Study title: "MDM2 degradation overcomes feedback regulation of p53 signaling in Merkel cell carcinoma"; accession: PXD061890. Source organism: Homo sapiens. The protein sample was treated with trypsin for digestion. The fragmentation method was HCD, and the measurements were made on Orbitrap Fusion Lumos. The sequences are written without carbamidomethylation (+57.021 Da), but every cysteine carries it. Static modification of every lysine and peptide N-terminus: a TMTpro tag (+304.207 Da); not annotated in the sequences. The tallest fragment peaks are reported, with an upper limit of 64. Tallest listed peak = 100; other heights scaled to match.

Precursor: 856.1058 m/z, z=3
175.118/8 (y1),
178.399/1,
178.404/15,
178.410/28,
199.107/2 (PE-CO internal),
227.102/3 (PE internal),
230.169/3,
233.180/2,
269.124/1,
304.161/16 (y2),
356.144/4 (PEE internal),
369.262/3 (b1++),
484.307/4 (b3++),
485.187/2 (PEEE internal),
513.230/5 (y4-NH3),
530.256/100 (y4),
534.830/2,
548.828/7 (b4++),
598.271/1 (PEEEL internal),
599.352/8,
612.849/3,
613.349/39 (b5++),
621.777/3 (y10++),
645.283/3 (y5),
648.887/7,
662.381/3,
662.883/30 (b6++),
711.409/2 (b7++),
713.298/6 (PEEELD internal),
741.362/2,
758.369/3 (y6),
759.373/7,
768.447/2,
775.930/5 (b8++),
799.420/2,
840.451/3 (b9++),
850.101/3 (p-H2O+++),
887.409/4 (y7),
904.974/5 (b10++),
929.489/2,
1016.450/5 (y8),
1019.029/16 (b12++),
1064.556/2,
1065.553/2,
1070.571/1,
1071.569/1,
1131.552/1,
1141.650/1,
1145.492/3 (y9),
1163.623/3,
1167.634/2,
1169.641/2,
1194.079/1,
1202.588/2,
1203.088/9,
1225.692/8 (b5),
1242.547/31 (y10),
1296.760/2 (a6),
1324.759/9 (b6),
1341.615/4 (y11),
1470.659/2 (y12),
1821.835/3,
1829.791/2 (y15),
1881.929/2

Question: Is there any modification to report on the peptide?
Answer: No, none.

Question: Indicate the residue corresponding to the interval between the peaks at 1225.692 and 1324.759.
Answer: The gap amounts to 99.067; the matching residue is valine (V) at residue mass 99.068.

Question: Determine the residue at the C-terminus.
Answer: Arginine, i.e. R.

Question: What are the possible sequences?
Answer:
- KTEEEVPEEELDPEER [99%]